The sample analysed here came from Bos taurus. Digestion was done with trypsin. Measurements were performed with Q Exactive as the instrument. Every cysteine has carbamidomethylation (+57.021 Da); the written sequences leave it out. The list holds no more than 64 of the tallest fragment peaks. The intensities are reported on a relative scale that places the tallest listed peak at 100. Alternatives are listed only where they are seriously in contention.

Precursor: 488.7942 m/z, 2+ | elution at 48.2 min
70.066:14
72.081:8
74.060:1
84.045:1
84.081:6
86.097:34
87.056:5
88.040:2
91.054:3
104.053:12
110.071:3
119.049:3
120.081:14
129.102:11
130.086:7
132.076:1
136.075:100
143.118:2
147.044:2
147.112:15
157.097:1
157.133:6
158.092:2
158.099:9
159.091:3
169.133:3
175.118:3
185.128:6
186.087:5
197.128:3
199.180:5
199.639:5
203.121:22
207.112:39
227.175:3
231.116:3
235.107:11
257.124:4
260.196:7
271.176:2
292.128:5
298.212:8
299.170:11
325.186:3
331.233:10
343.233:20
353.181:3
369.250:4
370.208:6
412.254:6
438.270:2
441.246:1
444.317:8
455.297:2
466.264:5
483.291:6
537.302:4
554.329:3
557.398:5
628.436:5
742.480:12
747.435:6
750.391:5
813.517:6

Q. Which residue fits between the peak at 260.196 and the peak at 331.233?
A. The interval measures 71.037 and matches alanine (A), residue mass 71.037.

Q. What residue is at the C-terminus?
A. Lysine (K).

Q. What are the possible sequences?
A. YANALLAIK
Confidence: high, 99%
Other contenders: none found

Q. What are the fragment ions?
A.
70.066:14 unassigned
72.081:8 unassigned
74.060:1 unassigned
84.045:1 unassigned
84.081:6 immonium K-NH3
86.097:34 immonium L/I
87.056:5 immonium N
88.040:2 unassigned
91.054:3 unassigned
104.053:12 unassigned
110.071:3 unassigned
119.049:3 unassigned
120.081:14 unassigned
129.102:11 y1-H2O
130.086:7 y1-NH3
132.076:1 unassigned
136.075:100 immonium Y
143.118:2 unassigned
147.044:2 unassigned
147.112:15 y1
157.097:1 unassigned
157.133:6 internal AL-CO
158.092:2 internal AN-CO
158.099:9 unassigned
159.091:3 unassigned
169.133:3 unassigned
175.118:3 unassigned
185.128:6 internal AL
186.087:5 internal AN
197.128:3 unassigned
199.180:5 internal LL-CO
199.639:5 unassigned
203.121:22 unassigned
207.112:39 a2
227.175:3 internal LL
231.116:3 unassigned
235.107:11 b2
257.124:4 internal ANA
260.196:7 y2
271.176:2 unassigned
292.128:5 unassigned
298.212:8 internal ALL
299.170:11 internal NAL
325.186:3 unassigned
331.233:10 y3
343.233:20 unassigned
353.181:3 unassigned
369.250:4 internal ALLA
370.208:6 internal ANAL
412.254:6 internal NALL
438.270:2 unassigned
441.246:1 unassigned
444.317:8 y4
455.297:2 unassigned
466.264:5 unassigned
483.291:6 unassigned
537.302:4 unassigned
554.329:3 unassigned
557.398:5 y5
628.436:5 y6
742.480:12 y7
747.435:6 unassigned
750.391:5 unassigned
813.517:6 y8